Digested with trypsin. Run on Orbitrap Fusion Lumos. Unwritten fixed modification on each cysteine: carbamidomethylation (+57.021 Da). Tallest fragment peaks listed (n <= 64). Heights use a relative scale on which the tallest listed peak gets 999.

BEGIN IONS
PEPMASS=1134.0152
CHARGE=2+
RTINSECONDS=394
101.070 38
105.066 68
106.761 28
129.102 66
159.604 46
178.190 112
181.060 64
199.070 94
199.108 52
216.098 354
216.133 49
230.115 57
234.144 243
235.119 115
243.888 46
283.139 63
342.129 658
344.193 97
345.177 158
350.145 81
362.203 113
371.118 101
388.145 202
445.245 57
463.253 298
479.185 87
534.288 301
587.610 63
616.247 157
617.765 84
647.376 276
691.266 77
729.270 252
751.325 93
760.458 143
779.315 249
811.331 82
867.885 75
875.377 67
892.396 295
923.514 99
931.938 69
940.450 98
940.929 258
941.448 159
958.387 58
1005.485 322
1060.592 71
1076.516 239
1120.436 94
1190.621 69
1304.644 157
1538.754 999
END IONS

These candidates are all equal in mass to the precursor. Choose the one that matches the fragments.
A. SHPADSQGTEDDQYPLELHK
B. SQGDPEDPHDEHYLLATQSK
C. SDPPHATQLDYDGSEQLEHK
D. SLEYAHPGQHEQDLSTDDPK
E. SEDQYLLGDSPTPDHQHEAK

Choice B, SQGDPEDPHDEHYLLATQSK.

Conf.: confident
Ions assigned:
234.144 → y_2 +SK
362.203 → y_3 +Q
463.253 → y_4 +T
534.288 → y_5 +A
647.376 → y_6 +L
760.458 → y_7 +L
923.514 → y_8 +Y
1060.592 → y_9 +H
1304.644 → y_11 +DE
1538.754 → y_13 +PH
940.450 → y_16^2 +PED
216.098 → b_2 +SQ
388.145 → b_4 +GD
729.270 → b_7 +PED
129.102 → y_1-H2O
216.133 → y_2-H2O
344.193 → y_3-H2O
345.177 → y_3-NH3
445.245 → y_4-H2O
931.938 → y_16-NH3^2
199.070 → b_2-NH3
371.118 → b_4-NH3
230.115 → int. TQ
235.119 → int. PH
342.129 → int. DPE
350.145 → int. DPH
479.185 → int. EDPH
616.247 → int. PHDEH
691.266 → int. PEDPHD
779.315 → int. PHDEHY
101.070 → Imm-Q